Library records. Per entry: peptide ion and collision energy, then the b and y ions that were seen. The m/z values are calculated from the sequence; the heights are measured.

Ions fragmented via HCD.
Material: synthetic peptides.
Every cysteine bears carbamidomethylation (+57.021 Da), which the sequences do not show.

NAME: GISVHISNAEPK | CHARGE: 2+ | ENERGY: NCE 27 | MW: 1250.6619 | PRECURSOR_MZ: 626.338
|| Product m/z || RelativeIntensity || label ||
|| 147.113 || 43 || y1 ||
|| 171.113 || 106 || b2 ||
|| 244.166 || 999 || y2 ||
|| 258.145 || 164 || b3 ||
|| 357.213 || 26 || b4 ||
|| 373.208 || 30 || y3 ||
|| 440.238 || 11 || b9++ ||
|| 444.245 || 26 || y4 ||
|| 448.235 || 531 || y8++ ||
|| 494.272 || 251 || b5 ||
|| 497.769 || 179 || y9++ ||
|| 504.759 || 6 || b10++ ||
|| 541.285 || 550 || y10++ ||
|| 553.285 || 15 || b11++ ||
|| 558.288 || 41 || y5 ||
|| 597.828 || 31 || y11++ ||
|| 607.356 || 218 || b6 ||
|| 645.320 || 393 || y6 ||
|| 694.388 || 39 || b7 ||
|| 758.404 || 356 || y7 ||
|| 808.431 || 26 || b8 ||
|| 879.468 || 108 || b9 ||
|| 895.463 || 518 || y8 ||
|| 994.532 || 53 || y9 ||
|| 1008.511 || 576 || b10 ||
|| 1081.564 || 121 || y10 ||

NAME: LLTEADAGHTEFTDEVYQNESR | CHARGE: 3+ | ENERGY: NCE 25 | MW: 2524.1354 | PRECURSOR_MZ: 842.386
|| Product m/z || RelativeIntensity || label ||
|| 175.119 || 58 || y1 ||
|| 227.175 || 783 || b2 ||
|| 262.151 || 160 || y2 ||
|| 317.151 || 34 || y5++ ||
|| 328.223 || 185 || b3 ||
|| 391.194 || 89 || y3 ||
|| 398.683 || 198 || y6++ ||
|| 448.217 || 57 || y7++ ||
|| 457.266 || 58 || b4 ||
|| 505.237 || 364 || y4 ||
|| 512.738 || 12 || y8++ ||
|| 528.303 || 43 || b5 ||
|| 569.772 || 34 || b11++ ||
|| 633.295 || 446 || y5 ||
|| 643.330 || 63 || b6 ||
|| 694.310 || 44 || y11++ ||
|| 714.367 || 24 || b7 ||
|| 751.344 || 167 || b14++ ||
|| 796.358 || 999 || y6 ||
|| 809.355 || 28 || y13++ ||
|| 815.865 || 248 || b15++ ||
|| 865.399 || 66 || b16++ ||
|| 877.884 || 37 || y14++ ||
|| 895.427 || 251 || y7 ||
|| 906.395 || 67 || y15++ ||
|| 908.447 || 22 || b9 ||
|| 941.914 || 94 || y16++ ||
|| 999.427 || 116 || y17++ ||
|| 1009.495 || 10 || b10 ||
|| 1024.469 || 119 || y8 ||
|| 1034.946 || 209 || y18++ ||
|| 1099.467 || 186 || y19++ ||
|| 1132.503 || 28 || b20++ ||
|| 1138.537 || 56 || b11 ||
|| 1139.496 || 145 || y9 ||
|| 1149.991 || 894 || y20++ ||
|| 1206.533 || 95 || y21++ ||
|| 1240.544 || 92 || y10 ||
|| 1285.606 || 58 || b12 ||
|| 1386.654 || 28 || b13 ||
|| 1387.612 || 65 || y11 ||
|| 1501.681 || 21 || b14 ||
|| 1516.655 || 23 || y12 ||
|| 1617.703 || 40 || y13 ||
|| 1630.723 || 45 || b15 ||
|| 1729.792 || 24 || b16 ||

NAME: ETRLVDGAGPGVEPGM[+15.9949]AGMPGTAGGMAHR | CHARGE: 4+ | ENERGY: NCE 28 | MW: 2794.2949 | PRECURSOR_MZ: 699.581
|| Product m/z || RelativeIntensity || label ||
|| 175.119 || 132 || y1 ||
|| 312.178 || 31 || y2 ||
|| 314.653 || 42 || y6++ ||
|| 350.171 || 54 || y7++ ||
|| 450.233 || 28 || b9++ ||
|| 477.732 || 342 || y10++ ||
|| 505.560 || 199 || y16+++ ||
|| 514.255 || 36 || y4 ||
|| 527.270 || 164 || b11++ ||
|| 571.277 || 88 || y5 ||
|| 571.763 || 47 || y12++ ||
|| 576.804 || 61 || b12++ ||
|| 599.351 || 73 || b5 ||
|| 607.282 || 64 || y13++ ||
|| 628.298 || 371 || y6 ||
|| 632.955 || 25 || y20+++ ||
|| 641.325 || 43 || b13++ ||
|| 680.800 || 34 || y14++ ||
|| 709.310 || 77 || y15++ ||
|| 714.378 || 205 || b6 ||
|| 718.362 || 39 || b15++ ||
|| 757.837 || 999 || y16++ ||
|| 771.400 || 98 || b7 ||
|| 791.880 || 28 || b16++ ||
|| 800.383 || 80 || y8 ||
|| 822.358 || 91 || y17++ ||
|| 827.399 || 37 || b17++ ||
|| 842.437 || 315 || b8 ||
|| 857.405 || 154 || y9 ||
|| 899.458 || 561 || b9 ||
|| 948.929 || 37 || y20++ ||
|| 954.457 || 878 || y10 ||
|| 1041.469 || 27 || y23++ ||
|| 1053.532 || 291 || b11 ||
|| 1085.498 || 59 || y11 ||
|| 1142.519 || 71 || y12 ||
|| 1152.601 || 90 || b12 ||
|| 1213.557 || 57 || y13 ||
|| 1281.643 || 260 || b13 ||

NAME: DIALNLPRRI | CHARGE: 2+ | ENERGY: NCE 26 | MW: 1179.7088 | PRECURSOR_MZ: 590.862
|| Product m/z || RelativeIntensity || label ||
|| 229.118 || 91 || b2 ||
|| 288.203 || 33 || y2 ||
|| 300.155 || 98 || b3 ||
|| 384.746 || 30 || y6++ ||
|| 413.239 || 35 || b4 ||
|| 476.806 || 150 || y8++ ||
|| 525.314 || 120 || b9++ ||
|| 533.348 || 999 || y9++ ||
|| 893.520 || 58 || b8 ||

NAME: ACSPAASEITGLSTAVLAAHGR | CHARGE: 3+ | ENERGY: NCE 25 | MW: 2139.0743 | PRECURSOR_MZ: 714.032
|| Product m/z || RelativeIntensity || label ||
|| 175.119 || 8 || y1 ||
|| 232.075 || 232 || b2 ||
|| 232.140 || 19 || y2 ||
|| 319.107 || 149 || b3 ||
|| 369.199 || 35 || y3 ||
|| 416.160 || 8 || b4 ||
|| 440.236 || 63 || y4 ||
|| 448.259 || 8 || y9++ ||
|| 487.197 || 21 || b5 ||
|| 491.775 || 5 || y10++ ||
|| 511.274 || 57 || y5 ||
|| 558.234 || 35 || b6 ||
|| 576.828 || 30 || y12++ ||
|| 624.358 || 77 || y6 ||
|| 627.352 || 63 || y13++ ||
|| 683.894 || 59 || y14++ ||
|| 723.426 || 50 || y7 ||
|| 748.415 || 69 || y15++ ||
|| 774.309 || 7 || b8 ||
|| 791.931 || 207 || y16++ ||
|| 794.463 || 37 || y8 ||
|| 827.450 || 222 || y17++ ||
|| 862.968 || 88 || y18++ ||
|| 895.511 || 39 || y9 ||
|| 911.495 || 999 || y19++ ||
|| 955.010 || 728 || y20++ ||
|| 982.543 || 79 || y10 ||
|| 1095.627 || 7 || y11 ||
|| 1152.648 || 45 || y12 ||
|| 1253.696 || 47 || y13 ||
|| 1366.780 || 6 || y14 ||

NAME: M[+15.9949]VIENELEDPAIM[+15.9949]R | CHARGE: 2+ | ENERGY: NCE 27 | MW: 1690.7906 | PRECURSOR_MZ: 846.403
|| Product m/z || RelativeIntensity || label ||
|| 175.119 || 51 || y1 ||
|| 247.111 || 619 || b2 ||
|| 322.154 || 165 || y2 ||
|| 360.195 || 719 || b3 ||
|| 435.238 || 71 || y3 ||
|| 480.745 || 5 || y8++ ||
|| 489.238 || 193 || b4 ||
|| 506.276 || 29 || y4 ||
|| 602.287 || 14 || y10++ ||
|| 603.328 || 999 || y5 ||
|| 666.809 || 11 || y11++ ||
|| 718.355 || 378 || y6 ||
|| 723.351 || 63 || y12++ ||
|| 732.323 || 239 || b6 ||
|| 772.885 || 6 || y13++ ||
|| 845.407 || 71 || b7 ||
|| 847.398 || 457 || y7 ||
|| 960.482 || 383 || y8 ||
|| 974.450 || 49 || b8 ||
|| 1089.525 || 264 || y9 ||
|| 1186.530 || 32 || b10 ||
|| 1203.567 || 373 || y10 ||
|| 1257.567 || 14 || b11 ||
|| 1332.610 || 479 || y11 ||
|| 1370.651 || 12 || b12 ||
|| 1445.694 || 289 || y12 ||
|| 1544.762 || 11 || y13 ||

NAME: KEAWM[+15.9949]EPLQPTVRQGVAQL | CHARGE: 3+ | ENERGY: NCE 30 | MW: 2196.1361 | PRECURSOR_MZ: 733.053
|| Product m/z || RelativeIntensity || label ||
|| 132.102 || 226 || y1 ||
|| 260.160 || 137 || y2 ||
|| 329.182 || 85 || b3 ||
|| 396.173 || 164 || b6++ ||
|| 444.700 || 277 || b7++ ||
|| 515.261 || 76 || b4 ||
|| 534.812 || 190 || y10++ ||
|| 662.297 || 82 || b5 ||
|| 771.447 || 119 || y7 ||
|| 791.339 || 646 || b6 ||
|| 884.446 || 92 || b15++ ||
|| 933.980 || 229 || b16++ ||
|| 969.499 || 284 || b17++ ||
|| 970.507 || 149 || y17++ ||
|| 971.563 || 87 || y9 ||
|| 1001.476 || 458 || b8 ||
|| 1033.528 || 100 || b18++ ||
|| 1068.616 || 999 || y10 ||
|| 1129.535 || 183 || b9 ||

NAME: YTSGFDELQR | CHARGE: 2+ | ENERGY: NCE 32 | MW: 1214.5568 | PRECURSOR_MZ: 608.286
|| Product m/z || RelativeIntensity || label ||
|| 175.119 || 86 || y1 ||
|| 265.118 || 173 || b2 ||
|| 303.178 || 58 || y2 ||
|| 404.203 || 26 || y6++ ||
|| 409.172 || 5 || b4 ||
|| 416.262 || 96 || y3 ||
|| 432.714 || 3 || y7++ ||
|| 476.230 || 13 || y8++ ||
|| 526.754 || 9 || y9++ ||
|| 545.304 || 193 || y4 ||
|| 556.240 || 3 || b5 ||
|| 660.331 || 275 || y5 ||
|| 807.400 || 132 || y6 ||
|| 864.421 || 300 || y7 ||
|| 951.453 || 999 || y8 ||
|| 1052.501 || 196 || y9 ||